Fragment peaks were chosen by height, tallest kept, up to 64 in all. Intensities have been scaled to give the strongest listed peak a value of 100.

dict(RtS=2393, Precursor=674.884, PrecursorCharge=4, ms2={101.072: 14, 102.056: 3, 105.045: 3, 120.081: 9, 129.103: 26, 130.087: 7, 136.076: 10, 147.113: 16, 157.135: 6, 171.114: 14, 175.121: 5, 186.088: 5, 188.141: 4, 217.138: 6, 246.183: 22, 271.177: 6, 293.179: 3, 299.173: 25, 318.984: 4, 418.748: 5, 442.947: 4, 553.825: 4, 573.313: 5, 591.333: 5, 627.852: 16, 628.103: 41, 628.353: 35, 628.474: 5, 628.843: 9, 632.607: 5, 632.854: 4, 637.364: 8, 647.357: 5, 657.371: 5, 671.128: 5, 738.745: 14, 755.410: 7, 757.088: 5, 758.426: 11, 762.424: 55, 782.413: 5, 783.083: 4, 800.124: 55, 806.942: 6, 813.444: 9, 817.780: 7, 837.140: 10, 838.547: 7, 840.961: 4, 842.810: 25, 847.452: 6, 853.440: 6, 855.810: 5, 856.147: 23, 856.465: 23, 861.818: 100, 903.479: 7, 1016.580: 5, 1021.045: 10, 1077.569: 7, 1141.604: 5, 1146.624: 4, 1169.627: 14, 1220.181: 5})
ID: IGQLANSIREVLEKELAERTAEVK (0.99)
Molecular formula: C116H202N34O39; Calculated mass: 2695.4868 Da; Bonds covered: 12 of 23; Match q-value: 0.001; From protein: Phenylalanine--tRNA ligase alpha subunit (pheS, A0A1M6F6U9); Position in protein: 57-80; Precursor neutral mass: 2695.507 Da; Order taken from the database: N6-V11, L12-E13, A17-E22
Matched peaks: 101.072 (Q immonium), 102.056 (E immonium), 129.103 (y1-18), 130.087 (y1-17), 147.113 (y1), 171.114 (b2), 186.088 (int. GQ), 246.183 (y2), 271.177 (a3), 299.173 (b3), 573.313 (y10(2+)), 591.333 (b11(2+)), 628.353 (y11-18(2+)), 628.843 (y11-17(2+)), 637.364 (y11(2+)), 738.745 (y19(3+)), 758.426 (y13(2+)), 762.424 (y20(3+)), 800.124 (y21(3+)), 817.780 (b22(3+)), 840.961 (b15(2+)), 842.810 (y22(3+)), 861.818 (y23(3+)), 903.479 (y8), 1016.580 (y9)

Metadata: The analysed material came from Desulfofundulus sp. TPOSR. Conditions of this sample: strain: TPOSR (DSM 110707); genome: GCF_011393055.1; material: cells; treatment: lactate (20 mM) as electron donor; time: mid-exponential phase. The digestion used trypsin. Instrument and fragmentation method: Orbitrap Exploris 480, HCD.